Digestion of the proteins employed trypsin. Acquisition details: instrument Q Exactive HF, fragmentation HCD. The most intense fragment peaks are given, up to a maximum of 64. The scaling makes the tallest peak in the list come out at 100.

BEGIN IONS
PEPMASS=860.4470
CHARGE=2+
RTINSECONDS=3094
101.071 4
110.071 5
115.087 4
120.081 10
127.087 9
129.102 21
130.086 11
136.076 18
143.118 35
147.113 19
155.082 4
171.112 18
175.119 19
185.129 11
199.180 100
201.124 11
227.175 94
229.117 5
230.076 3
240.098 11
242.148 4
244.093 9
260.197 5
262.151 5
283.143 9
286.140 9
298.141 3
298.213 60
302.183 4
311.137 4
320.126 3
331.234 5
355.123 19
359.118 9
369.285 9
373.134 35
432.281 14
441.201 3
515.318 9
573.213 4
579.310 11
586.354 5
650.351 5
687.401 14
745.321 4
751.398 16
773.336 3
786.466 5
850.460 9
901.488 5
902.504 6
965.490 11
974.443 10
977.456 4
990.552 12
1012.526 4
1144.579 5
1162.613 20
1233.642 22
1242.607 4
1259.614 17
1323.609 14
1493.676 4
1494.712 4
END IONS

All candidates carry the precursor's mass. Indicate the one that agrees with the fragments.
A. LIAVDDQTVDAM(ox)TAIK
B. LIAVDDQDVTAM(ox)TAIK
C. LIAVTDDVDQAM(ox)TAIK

LIAVDDQDVTAM(ox)TAIK, choice B.

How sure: firm
Fragment assignments: y1 147.113, y2 260.197, y3 331.234, y4 432.281, y5 579.310, y6 650.351, y7 751.398, y8 850.460, y9 965.490, y12 1323.609, b2 227.175, b3 298.213, y1-H2O 129.102, y1-NH3 130.086, y5-CH4SO 515.318, y6-CH4SO 586.354, y7-CH4SO 687.401, y8-CH4SO 786.466, y11-CH4SO 1144.579, y12-CH4SO 1259.614, a2 199.180, int(AV-CO) 143.118, int(AV) 171.112, int(IA) 185.129, int(VT) 201.124, int(DQ) 244.093, int(AVD) 286.140, int(TAM(ox)) 320.126, int(DDQ) 359.118, imm Q 101.071